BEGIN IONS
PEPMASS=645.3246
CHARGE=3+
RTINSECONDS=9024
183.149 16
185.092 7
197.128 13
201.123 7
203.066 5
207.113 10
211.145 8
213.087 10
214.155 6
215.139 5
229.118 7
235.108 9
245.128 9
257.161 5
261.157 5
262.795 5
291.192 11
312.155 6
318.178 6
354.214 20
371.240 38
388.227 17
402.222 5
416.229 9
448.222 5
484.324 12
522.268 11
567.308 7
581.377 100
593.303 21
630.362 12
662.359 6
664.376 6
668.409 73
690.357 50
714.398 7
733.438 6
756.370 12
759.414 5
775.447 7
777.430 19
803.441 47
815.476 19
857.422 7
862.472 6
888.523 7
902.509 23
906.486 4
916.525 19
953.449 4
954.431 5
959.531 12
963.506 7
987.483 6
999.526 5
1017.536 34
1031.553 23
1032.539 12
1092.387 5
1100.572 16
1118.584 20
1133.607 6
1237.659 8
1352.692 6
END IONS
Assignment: KGFTPVFWNTYAGFGNK
ID confidence: fairly high, 90%
Calculated monoisotopic mass: 1932.9523 Da
Bond coverage: 9 of 16
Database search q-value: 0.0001
Taxon: Chlorobaculum tepidum
Measured neutral mass: 1932.952 Da
Order taken from the database: K1-V6, G13-F14, N16-K17
Identified fragments: y_2 = 261.16, y_3 = 318.18, y_5 = 522.27, y_6 = 593.30, y_7 = 756.37, y_8 = 857.42, b_6 = 630.36, b_7 = 777.43, b_8 = 963.51, y_4-NH3 = 448.22, y_9-H2O = 953.45, y_9-NH3 = 954.43, b_4-H2O = 416.23, b_7-H2O = 759.41
Likely co-fragmented peptide: LYRQEIIDSFSPLPVR, charge 3, m/z 645.02; its peaks: y_3 = 371.24, y_4 = 484.32, y_5 = 581.38, y_6 = 668.41, b_5 = 690.36, b_6 = 803.44, y_7 = 815.48, y_8 = 902.51, b_7 = 916.53, y_9 = 1017.54, b_8 = 1031.55, b_9 = 1118.58, b_11 = 1352.69

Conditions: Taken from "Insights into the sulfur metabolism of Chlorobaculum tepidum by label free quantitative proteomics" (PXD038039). The sample analysed here came from Chlorobaculum tepidum TLS. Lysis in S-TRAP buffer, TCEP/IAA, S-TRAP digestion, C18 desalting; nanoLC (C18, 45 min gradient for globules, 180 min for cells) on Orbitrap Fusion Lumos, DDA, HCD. Recorded for this sample: material: whole cell lysate; time: 40 hours post incubation. Cleavage enzyme: trypsin. The technique used to fragment the peptides was HCD.